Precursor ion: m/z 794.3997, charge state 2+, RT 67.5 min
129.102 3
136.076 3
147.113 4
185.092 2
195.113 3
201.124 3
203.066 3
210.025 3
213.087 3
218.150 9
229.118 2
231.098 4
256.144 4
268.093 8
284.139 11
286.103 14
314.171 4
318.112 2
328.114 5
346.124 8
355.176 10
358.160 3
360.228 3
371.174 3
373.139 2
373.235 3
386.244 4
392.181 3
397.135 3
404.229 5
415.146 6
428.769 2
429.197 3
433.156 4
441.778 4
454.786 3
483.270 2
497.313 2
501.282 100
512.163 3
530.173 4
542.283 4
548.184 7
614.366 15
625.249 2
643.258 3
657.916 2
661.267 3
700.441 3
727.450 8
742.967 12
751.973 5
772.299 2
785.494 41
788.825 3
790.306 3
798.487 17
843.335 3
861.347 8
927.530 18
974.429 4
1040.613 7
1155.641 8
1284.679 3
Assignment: DSTEDLEALIPWAK [near certain, 99%]
Modified residues: none
Molecular formula: C71H110N16O25
Bond coverage: 12 of 13
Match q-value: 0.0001
From protein: L-glutamate gamma-semialdehyde dehydrogenase (putA, P74275)
Protein's organism: Synechocystis sp.
Residues whose order the peaks leave open: D1-S2
Peak annotations:
y_4+: 501.282
y_8+: 927.530
y_7+: 798.487
y_5+: 614.366
b_3-H2O+: 286.103
int PW: 284.139
int PWA: 355.176
y_2+: 218.150
y_10+: 1155.641
y_6+: 727.450
int TED: 346.124
b_8+: 861.347
y_9+: 1040.613
b_5+: 548.184
b_4-H2O+: 415.146
y_3+: 404.229
int TED-H2O: 328.114
b_5-H2O+: 530.173
int TE: 231.098
b_9+: 974.429
int LEA: 314.171
int PW-CO: 256.144
b_4+: 433.156
y_1+: 147.113
b_8-H2O+: 843.335
int TE-H2O: 213.087
y_11+: 1284.679
b_6+: 661.267
y_1-H2O+: 129.102
b_6-H2O+: 643.258
b_2+: 203.066
b_7+: 790.306
int DLEA: 429.197
int EDL: 358.160
y_2-NH3+: 201.124
y_4-H2O+: 483.270
int DL: 229.118
b_7-H2O+: 772.299

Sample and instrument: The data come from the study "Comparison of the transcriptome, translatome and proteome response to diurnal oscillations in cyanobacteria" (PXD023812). The biological material was derived from Synechocystis sp. PCC 6803 substr. GT-I. The sample: strain: PCC 6803 substrain GT-I; material: cells; medium: BG-11; setting: turbidostat photobioreactor, artificial day-night light regime, 7% CO2. Cleavage enzyme: trypsin. Instrument: Q Exactive HF (fragmentation by HCD).